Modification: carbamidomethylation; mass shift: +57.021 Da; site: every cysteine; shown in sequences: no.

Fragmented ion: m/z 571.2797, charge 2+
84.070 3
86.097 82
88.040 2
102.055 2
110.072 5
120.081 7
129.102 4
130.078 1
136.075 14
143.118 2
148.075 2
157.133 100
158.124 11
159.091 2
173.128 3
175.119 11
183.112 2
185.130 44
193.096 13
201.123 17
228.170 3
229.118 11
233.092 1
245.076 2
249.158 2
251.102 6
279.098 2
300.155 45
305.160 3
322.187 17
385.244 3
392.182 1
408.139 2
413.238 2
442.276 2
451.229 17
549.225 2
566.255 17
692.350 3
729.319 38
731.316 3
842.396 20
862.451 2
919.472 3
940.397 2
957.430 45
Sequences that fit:
1. ALDLYDEFR (99%)
PTMs: none | Elemental formula: C52H76N12O17 | Monoisotopic mass: 1140.5451 Da | Intensity explained: 89% | From protein: 4-alpha-glucanotransferase (GSMUA_78630.1, A0A804I688) | Protein positions: 374-382
Fragment matches:
y1 175.12
y2 322.19
y3 451.23
y4 566.26
y5 729.32
y6 842.40
y7 957.43
b2 185.13
b3 300.16
b4 413.24
y2-NH3 305.16
y4-NH3 549.23
y7-NH3 940.40
a2 157.13
a4 385.24
int LD-CO 201.12
int LD 229.12
int DE 245.08
int YD-CO 251.10
int YD 279.10
int DLY 392.18
int YDE 408.14
imm. L/I 86.10
imm. D 88.04
imm. E 102.06
imm. F 120.08
imm. Y 136.08

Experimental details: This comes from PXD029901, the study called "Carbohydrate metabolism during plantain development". Sample source (organism): Musa AAB Group. Experimental condition: material: fruit pulp; extract: phenol extraction, ammonium acetate precipitation, tryptic digest. Digestion of the proteins employed trypsin. Instrument = Q Exactive.